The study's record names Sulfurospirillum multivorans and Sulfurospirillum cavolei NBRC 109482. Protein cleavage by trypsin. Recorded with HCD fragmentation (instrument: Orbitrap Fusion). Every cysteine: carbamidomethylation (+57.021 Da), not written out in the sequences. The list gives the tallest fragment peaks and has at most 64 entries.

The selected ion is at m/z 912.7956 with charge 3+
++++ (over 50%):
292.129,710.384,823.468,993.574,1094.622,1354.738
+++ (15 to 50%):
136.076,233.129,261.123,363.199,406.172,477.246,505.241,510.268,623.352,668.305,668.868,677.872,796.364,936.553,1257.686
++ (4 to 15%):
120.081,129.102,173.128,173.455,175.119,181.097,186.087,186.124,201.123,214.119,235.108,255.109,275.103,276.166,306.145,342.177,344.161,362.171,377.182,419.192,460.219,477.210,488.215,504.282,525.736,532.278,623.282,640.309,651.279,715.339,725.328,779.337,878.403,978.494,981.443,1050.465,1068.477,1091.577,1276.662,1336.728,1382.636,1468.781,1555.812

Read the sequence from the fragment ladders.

The neutral mass is 2735.365 Da for the 3+ precursor at m/z 912.7956.

y series, read from the C-terminus, beginning at water plus a proton (19.018):
y1 175.119: +156.101 = R
y2 276.166: +101.047 = T
y3 363.199: +87.033 = S
y4 510.268: +147.069 = F
y5 623.352: +113.084 = L/I
y6 710.384: +87.032 = S
y7 823.468: +113.084 = L/I
y8 936.553: +113.085 = L/I
y9 993.574: +57.021 = G
y10 1094.622: +101.048 = T
y11 1257.686: +163.064 = Y
y12 1354.738: +97.052 = P
y13 1468.781: +114.043 = N
y14 1555.812: +87.031 = S
What is left from the last y ion to MH+: 1180.56 = an unassigned stretch

From the N-terminus, the b series, with one proton (1.007) as its origin:
b2 292.129: +291.122 = a gap that fits Q + Y (order open)
b3 406.172: +114.043 = N
b4 505.241: +99.069 = V
b5 668.305: +163.064 = Y
b6 725.328: +57.023 = G
b7 796.364: +71.036 = A
b9 981.443: +185.079 = a gap that fits A + N, or G + Q (order open)
b10 1068.477: +87.034 = S
b(n) 1382.636: +314.159 = a gap that fits K + W (order open)

Joining the ladders at b 1068.477 and y 1555.812: 113.09 = L/I

Sequence with mass gaps: [291.122]NVYGA[185.079]SLSNPYTGLLSLFSTR. Read L as L or I.

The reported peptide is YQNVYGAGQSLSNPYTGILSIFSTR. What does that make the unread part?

YQ accounts for the 291.122 gap (calc. 291.122).
GQ accounts for the 185.079 gap (calc. 185.080).
Its calculated mass is 2735.355 Da, and the precursor gives 2735.365.

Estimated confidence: 99%
Labelled peaks:
* 175.119 = y1
* 276.166 = y2
* 363.199 = y3
* 510.268 = y4
* 623.352 = y5
* 710.384 = y6
* 823.468 = y7
* 936.553 = y8
* 993.574 = y9
* 1094.622 = y10
* 1257.686 = y11
* 1354.738 = y12
* 677.872 = y12^2
* 1468.781 = y13
* 1555.812 = y14
* 292.129 = b2
* 406.172 = b3
* 505.241 = b4
* 668.305 = b5
* 725.328 = b6
* 796.364 = b7
* 981.443 = b9
* 1068.477 = b10
* 1382.636 = b13
* 1336.728 = y12-H2O
* 668.868 = y12-H2O^2
* 275.103 = b2-NH3
* 488.215 = b4-NH3
* 651.279 = b5-NH3
* 779.337 = b7-NH3
* 1050.465 = b10-H2O
* 477.246 = a4
* 640.309 = a5
* 173.128 = internal-SL-CO
* 186.087 = internal-GQ
* 186.124 = internal-NV-CO
* 201.123 = internal-SL
* 214.119 = internal-NV
* 233.129 = internal-PY-CO
* 235.108 = internal-FS
* 261.123 = internal-PY
* 342.177 = internal-QNV
* 344.161 = internal-PYT-H2O
* 362.171 = internal-PYT
* 377.182 = internal-NVY
* 419.192 = internal-PYTG
* 532.278 = internal-PYTGI
* 120.081 = imm. F
* 136.076 = imm. Y